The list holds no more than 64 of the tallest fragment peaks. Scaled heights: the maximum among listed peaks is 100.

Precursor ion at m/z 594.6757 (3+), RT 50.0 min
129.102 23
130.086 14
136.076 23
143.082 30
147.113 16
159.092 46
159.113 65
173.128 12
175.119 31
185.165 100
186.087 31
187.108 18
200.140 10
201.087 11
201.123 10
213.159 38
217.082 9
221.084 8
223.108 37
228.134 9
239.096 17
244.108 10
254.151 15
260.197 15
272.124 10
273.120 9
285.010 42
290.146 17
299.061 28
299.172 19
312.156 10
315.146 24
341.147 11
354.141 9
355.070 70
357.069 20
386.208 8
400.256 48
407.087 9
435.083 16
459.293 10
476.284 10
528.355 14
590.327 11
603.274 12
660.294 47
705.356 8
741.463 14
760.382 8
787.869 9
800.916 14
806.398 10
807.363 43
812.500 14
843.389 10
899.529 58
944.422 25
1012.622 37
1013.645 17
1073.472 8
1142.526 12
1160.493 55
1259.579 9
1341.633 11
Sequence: AAESIANILSANVKPGVK
Estimated probability: 0.99
Modifications: none
Formula: C78H136N22O25
Mass error: +0.3 ppm
Share of listed intensity explained: 21%
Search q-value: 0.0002
Taxon: Elysia crispata
Observed mass: 1781.005 Da
Identified fragments:
mz,ion
129.10,y1-18
130.09,y1-17
143.08,b2
147.11,y1
272.12,b3
341.15,b4-18
400.26,y4
528.36,y5
741.46,y7
812.50,y8
899.53,y9
1012.62,y10

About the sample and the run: Derived from Elysia crispata. The sample: material: mucus; time: adult. Proteins were subjected to digestion with trypsin. MS2 spectra: HCD, acquired on Q Exactive.